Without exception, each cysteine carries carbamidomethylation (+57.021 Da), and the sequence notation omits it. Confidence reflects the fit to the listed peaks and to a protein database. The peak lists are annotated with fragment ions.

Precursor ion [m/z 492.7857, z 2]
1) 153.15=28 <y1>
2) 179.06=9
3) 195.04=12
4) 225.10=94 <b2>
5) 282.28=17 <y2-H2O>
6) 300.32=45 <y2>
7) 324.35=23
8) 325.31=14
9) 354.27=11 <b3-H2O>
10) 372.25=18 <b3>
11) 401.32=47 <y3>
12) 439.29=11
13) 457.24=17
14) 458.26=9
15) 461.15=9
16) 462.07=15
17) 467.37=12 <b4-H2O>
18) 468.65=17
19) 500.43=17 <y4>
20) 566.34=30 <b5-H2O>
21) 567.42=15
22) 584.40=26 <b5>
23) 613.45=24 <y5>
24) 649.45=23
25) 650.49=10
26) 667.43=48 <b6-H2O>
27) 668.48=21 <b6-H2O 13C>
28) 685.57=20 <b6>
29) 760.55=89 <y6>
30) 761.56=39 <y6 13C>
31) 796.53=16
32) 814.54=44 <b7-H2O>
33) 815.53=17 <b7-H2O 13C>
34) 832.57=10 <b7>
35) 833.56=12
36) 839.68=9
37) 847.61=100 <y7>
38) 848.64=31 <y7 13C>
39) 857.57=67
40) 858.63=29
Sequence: HSFIVTFK[+6.0201] 99%
Mods: a heavy SILAC label on K8; Monoisotopic mass: 983.5536 Da; Mass error: +3.3 ppm; Backbone bonds with an ion: 7 of 7; Protein: Farnesyl pyrophosphate synthase (ERG20, P08524); Residues whose order the peaks leave open: none

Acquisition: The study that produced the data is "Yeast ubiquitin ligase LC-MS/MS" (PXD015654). Biological source: Saccharomyces cerevisiae. Sample details: material: cells; medium: synthetic complete medium (SILAC light/heavy); time: early logarithmic phase. The protease used was trypsin. Which instrument and fragmentation? LTQ Orbitrap Velos and CID. Fragment tolerance: 0.5 m/z.